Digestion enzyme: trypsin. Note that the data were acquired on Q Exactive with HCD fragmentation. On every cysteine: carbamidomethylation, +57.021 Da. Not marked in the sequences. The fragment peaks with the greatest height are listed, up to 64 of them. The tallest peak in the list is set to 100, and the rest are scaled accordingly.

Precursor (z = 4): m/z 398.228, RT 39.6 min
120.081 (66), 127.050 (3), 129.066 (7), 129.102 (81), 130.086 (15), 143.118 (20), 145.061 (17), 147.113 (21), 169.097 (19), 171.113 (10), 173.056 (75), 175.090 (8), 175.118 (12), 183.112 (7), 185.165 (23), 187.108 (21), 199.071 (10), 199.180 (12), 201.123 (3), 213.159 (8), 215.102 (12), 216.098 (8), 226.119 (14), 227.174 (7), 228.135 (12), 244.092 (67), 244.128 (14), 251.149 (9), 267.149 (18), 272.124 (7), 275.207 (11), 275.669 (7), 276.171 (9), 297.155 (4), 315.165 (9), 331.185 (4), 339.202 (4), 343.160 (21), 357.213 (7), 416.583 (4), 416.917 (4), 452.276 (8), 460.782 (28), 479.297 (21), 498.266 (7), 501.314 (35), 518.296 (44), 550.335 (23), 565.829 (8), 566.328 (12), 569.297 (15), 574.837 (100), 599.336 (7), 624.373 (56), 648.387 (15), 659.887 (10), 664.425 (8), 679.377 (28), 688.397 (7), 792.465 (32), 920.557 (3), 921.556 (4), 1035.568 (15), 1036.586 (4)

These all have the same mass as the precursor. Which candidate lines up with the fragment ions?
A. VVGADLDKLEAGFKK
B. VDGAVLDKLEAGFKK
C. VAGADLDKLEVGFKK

B (VDGAVLDKLEAGFKK).

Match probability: 0.99
Peak annotations: imm F (120.081); int GA (129.066); y1-H2O (129.102); y1-NH3 (130.086); int AV-CO (143.118); int DG-CO (145.061); y1 (147.113); int AV (171.113); int DG (173.056); int VL-CO (185.165); a2 (187.108); int VL (213.159); b2 (215.102); int GAV (228.135); int DGA (244.092); a3 (244.128); b3 (272.124); y2 (275.207); y5++ (275.669); int FK (276.171); a4 (315.165); y6-H2O++ (331.185); b4 (343.160); int LDK (357.213); y11+++ (416.583); y11+++ M+1 (416.917); y8++ (460.782); y4 (479.297); y9++ (518.296); y5 (550.335); y10-H2O++ (565.829); y10-NH3++ (566.328); y10++ (574.837); y11++ (624.373); y12++ (659.887); y6 (679.377); y13++ (688.397); y7 (792.465); y8 (920.557); y8 M+1 (921.556)